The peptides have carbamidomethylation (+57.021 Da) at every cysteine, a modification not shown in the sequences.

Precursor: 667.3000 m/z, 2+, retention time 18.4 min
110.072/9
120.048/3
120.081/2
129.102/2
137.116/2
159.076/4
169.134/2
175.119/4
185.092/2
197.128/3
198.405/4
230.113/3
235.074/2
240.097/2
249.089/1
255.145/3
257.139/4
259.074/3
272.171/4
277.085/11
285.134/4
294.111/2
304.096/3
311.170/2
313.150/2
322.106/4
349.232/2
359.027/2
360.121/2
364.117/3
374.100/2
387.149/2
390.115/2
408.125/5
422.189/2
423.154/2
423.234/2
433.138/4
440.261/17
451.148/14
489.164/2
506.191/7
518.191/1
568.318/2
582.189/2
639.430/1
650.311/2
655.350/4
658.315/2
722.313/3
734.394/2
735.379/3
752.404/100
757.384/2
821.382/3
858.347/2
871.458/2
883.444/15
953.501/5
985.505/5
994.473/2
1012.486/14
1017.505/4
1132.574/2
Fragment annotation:
y1+ +R: 175.12
y2+ +P: 272.17
y4+ +PA: 440.26
y5+ +Q: 568.32
y6+ +S: 655.35
y7+ +P: 752.40
y8+ +M: 883.44
y9+ +E: 1012.49
b3+ +SSM[Oxidation]: 322.11
b4+ +E: 451.15
b5+ +M: 582.19
y2-NH3+: 255.15
y4-NH3+: 423.23
y7-H2O+: 734.39
y7-NH3+: 735.38
y9-H2O+: 994.47
b3-H2O+: 304.10
b4-CH4SO+: 387.15
b4-H2O+: 433.14
b5-CH4SO+: 518.19
a3+: 294.11
a4+: 423.15
internal PS: 185.09
internal SM[Oxidation]: 235.07
internal M[Oxidation]E-CO: 249.09
internal M[Oxidation]E-H2O: 259.07
internal M[Oxidation]E: 277.09
internal PSQ: 313.15
internal SM[Oxidation]E: 364.12
internal M[Oxidation]EM-H2O: 390.12
internal M[Oxidation]EM: 408.13
Likeliest peptide: SSM[Oxidation]EMPSQPAPR
Posterior probability: 99%
Modified residues: oxidation on M3
Elemental formula: C53H88N16O20S2
Bond coverage: 8 of 11
Source protein: Ubiquitin carboxyl-terminal hydrolase 28 (USP28, Q96RU2)
Location: 520-531
Taxon: Homo sapiens
Residues the ladder does not order: S1-M3, P9-A10

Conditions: The sample was taken from Homo sapiens. The sample: strain: HEK293; material: cells; extract: total proteome; method: SILAC labelling; fraction: 04. Proteins were subjected to digestion with trypsin. Ion dissociation was performed by HCD.